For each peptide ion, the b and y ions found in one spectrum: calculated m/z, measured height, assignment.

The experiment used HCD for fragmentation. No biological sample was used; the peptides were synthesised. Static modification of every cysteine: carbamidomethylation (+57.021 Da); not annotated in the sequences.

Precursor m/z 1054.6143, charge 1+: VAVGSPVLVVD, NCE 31
171.11,15% b2;
233.11,12% y2;
270.18,9% b3;
327.20,8% b4;
414.23,34% b5;
511.29,64% b6;
610.36,41% b7;
641.39,43% y6;
723.44,100% b8;
822.51,57% b9

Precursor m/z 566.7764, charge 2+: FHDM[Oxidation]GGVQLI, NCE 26
132.10,15% y1;
245.19,33% y2;
285.13,2% b2;
331.12,3% b6++;
373.24,4% y3;
380.66,18% b7++;
400.16,1% b3;
444.69,34% b8++;
501.23,19% b9++;
547.20,2% b4;
604.22,3% b5;
661.24,11% b6;
760.31,36% b7;
888.37,100% b8;
1001.45,23% b9

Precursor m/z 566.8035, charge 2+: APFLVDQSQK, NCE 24
147.11,10% y1;
169.10,31% b2;
275.17,2% y2;
316.17,26% b3;
362.20,6% y3;
429.25,21% b4;
482.76,14% y8++;
490.26,12% y4;
528.32,13% b5;
531.28,100% y9++;
605.29,34% y5;
643.34,6% b6;
704.36,64% y6;
771.40,3% b7;
817.44,44% y7;
858.44,2% b8;
964.51,54% y8;
986.49,5% b9;
1061.56,2% y9

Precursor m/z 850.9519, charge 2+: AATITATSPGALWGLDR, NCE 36
143.08,16% b2;
175.12,49% y1;
244.13,57% b3;
290.15,6% y2;
357.21,5% b4;
403.23,3% y3;
458.26,7% b5;
460.25,18% y4;
492.77,5% y9++;
529.30,2% b6;
536.28,1% y10++;
646.33,18% y5;
759.41,9% y6;
830.45,5% y7;
887.47,10% y8;
942.49,1% b11;
984.53,100% y9;
1071.56,42% y10;
1172.61,56% y11;
1243.64,39% y12;
1344.69,50% y13;
1457.77,3% y14